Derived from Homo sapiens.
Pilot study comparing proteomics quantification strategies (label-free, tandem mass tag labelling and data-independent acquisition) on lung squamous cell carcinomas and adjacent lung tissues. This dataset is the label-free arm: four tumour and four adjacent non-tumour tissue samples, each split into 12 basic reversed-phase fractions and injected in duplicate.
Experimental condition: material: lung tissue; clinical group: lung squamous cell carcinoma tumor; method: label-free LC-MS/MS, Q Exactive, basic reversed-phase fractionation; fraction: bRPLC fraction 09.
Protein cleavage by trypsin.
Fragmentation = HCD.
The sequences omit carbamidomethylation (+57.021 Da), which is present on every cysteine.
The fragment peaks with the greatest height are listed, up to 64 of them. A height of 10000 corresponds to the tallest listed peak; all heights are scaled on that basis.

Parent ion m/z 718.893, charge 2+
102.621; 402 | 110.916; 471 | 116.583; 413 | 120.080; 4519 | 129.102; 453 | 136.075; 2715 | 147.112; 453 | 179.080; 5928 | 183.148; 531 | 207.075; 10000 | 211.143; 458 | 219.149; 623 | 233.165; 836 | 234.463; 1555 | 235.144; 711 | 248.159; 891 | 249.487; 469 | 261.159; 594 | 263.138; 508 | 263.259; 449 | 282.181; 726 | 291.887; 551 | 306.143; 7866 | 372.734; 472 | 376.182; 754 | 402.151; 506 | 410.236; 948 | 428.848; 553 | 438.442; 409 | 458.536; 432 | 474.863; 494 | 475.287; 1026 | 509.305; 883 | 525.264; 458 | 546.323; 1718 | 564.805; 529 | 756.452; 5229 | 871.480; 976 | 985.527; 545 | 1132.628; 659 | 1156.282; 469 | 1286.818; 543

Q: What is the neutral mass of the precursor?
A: The calculation (m/z − 1.00728) × 2 returns 1435.771 Da.

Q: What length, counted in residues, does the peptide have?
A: 13 residues in total.

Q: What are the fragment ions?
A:
  147.112 y1 +K
  248.159 y2 +T
  475.287 y5 +GAV
  546.323 y6 +A
  756.452 y8 +PL
  871.480 y9 +D
  207.075 b1 +[+43.0058]-Y
  306.143 b2 +V
  129.102 y1-H2O
  179.080 a1
  183.148 internal PL-CO
  211.143 internal PL
  233.165 internal FL-CO
  261.159 internal FL
  282.181 internal PLA
  376.182 internal FLD
  410.236 internal PLAGA
  509.305 internal PLAGAV
  120.080 imm(F)
  136.075 imm(Y)

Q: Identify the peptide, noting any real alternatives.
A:
1. [+43.0058]-YVFLDPLAGAVTK (prob. 0.99)

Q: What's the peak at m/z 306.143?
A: The peak at m/z 306.143 is assigned to b2, which represents the first 2 residues (YV), charge 1+.

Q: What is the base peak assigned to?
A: The peak at m/z 207.075 belongs to b1, i.e. the first residue (Y), charge 1+.